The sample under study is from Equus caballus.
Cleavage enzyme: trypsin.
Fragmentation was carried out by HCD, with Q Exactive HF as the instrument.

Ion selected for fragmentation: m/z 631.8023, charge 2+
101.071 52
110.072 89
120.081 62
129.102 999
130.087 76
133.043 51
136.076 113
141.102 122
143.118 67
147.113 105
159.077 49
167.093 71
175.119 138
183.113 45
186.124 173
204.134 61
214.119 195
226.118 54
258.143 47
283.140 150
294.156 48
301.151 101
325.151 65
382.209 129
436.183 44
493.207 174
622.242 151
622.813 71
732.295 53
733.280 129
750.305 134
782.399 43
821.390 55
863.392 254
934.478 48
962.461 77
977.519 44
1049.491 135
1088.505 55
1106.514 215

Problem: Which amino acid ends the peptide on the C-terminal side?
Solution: Lysine, i.e. K.

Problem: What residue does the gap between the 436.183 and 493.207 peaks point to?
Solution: The step is 57.024; glycine (G) has residue mass 57.021 and matches it.

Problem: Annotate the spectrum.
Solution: 147.11 -> y1, 436.18 -> y3, 493.21 -> y4, 750.31 -> y6, 863.39 -> y7, 962.46 -> y8, 1049.49 -> y9, 1106.51 -> y10, 214.12 -> b2, 301.15 -> b3, 130.09 -> y1-NH3, 258.14 -> y2-H2O, 732.30 -> y6-H2O, 733.28 -> y6-NH3, 1088.51 -> y10-H2O, 283.14 -> b3-H2O, 382.21 -> b4-H2O, 129.10 -> a1, 186.12 -> a2, 101.07 -> imm Q, 133.04 -> imm C(cam)

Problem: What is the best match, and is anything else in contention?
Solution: (cam)-VGSVLQEGC(cam)EK
Certainty: 85%

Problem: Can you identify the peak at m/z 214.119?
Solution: It is b2 at m/z 214.119: the first 2 residues (VG), charge 1+.

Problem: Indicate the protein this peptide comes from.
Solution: Succinate dehydrogenase [ubiquinone] flavoprotein subunit, mitochondrial (SDHA, A0A3Q2LMT8), residues 545 to 555; the same sequence is also encoded elsewhere (other genes: 1).